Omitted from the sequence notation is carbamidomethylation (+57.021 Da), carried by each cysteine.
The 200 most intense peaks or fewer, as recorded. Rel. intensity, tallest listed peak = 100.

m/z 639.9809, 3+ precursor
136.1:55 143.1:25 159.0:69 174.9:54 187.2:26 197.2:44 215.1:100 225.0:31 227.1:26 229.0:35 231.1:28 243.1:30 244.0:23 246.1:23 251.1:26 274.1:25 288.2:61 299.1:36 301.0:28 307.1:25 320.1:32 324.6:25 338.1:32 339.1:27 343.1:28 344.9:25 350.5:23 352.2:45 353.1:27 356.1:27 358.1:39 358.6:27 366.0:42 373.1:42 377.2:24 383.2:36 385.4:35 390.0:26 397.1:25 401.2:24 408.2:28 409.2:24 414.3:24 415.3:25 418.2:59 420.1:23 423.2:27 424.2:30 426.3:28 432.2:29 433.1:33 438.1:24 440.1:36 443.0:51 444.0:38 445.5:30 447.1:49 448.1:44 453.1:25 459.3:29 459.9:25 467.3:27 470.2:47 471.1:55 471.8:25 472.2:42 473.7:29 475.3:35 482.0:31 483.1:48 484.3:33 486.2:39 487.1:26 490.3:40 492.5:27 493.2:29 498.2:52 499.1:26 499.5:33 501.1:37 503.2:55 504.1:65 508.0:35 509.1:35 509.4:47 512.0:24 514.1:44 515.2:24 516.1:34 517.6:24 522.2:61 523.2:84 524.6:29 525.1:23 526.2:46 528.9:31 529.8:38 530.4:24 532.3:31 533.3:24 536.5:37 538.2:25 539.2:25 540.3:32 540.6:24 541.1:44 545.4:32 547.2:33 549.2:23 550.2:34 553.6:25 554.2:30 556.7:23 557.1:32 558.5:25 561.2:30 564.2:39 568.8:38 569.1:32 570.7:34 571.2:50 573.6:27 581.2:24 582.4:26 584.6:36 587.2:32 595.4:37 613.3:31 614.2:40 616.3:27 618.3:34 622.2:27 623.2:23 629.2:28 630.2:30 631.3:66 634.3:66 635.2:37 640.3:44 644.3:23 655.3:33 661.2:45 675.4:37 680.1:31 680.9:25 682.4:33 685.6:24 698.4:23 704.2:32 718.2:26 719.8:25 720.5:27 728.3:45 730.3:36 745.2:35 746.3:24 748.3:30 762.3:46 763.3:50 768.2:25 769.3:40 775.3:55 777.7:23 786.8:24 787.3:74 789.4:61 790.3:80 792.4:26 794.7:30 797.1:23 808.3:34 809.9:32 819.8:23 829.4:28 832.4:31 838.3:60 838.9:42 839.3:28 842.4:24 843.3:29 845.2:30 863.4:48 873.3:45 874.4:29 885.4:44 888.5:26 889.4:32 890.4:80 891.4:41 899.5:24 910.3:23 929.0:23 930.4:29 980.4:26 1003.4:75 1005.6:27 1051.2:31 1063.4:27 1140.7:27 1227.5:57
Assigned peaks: y1 = 174.9, y4 = 432.2, y5 = 503.2, y6 = 618.3, y8 = 762.3, y9 = 890.4, y10 = 1003.4, y11 = 1140.7, y11^2 = 570.7, y12 = 1227.5, y12^2 = 614.2, y14^2 = 728.3, y15^2 = 809.9, y16^2 = 838.3, b2 = 243.1, a2 = 215.1, imm(Y) = 136.1, y9 iso1 = 891.4
Shortlist:
1. IEGYDISHIQGSDAVASR, probability 98%
Mods: none
Elemental formula: C81H128N24O30
Precursor mass error: -1.0 ppm
Matched intensity: 13%
Bond coverage: 12 of 17
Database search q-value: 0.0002
Protein match: UvrABC system protein C (uvrC, Q10Z79)
Organism: Trichodesmium erythraeum
Precursor neutral mass: 1916.921 Da
Order not fixed by the main ion series: I1-E2, D5-I6, G11-S12, V15-S17

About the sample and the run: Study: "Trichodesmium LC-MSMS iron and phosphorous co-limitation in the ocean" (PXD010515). Sample species: Trichodesmium erythraeum IMS101. Sample conditions: strain: IMS101. Digestion: trypsin. Measurements were performed with Orbitrap Fusion as the instrument. Low-resolution MS/MS; allow 0.5 m/z on fragment masses.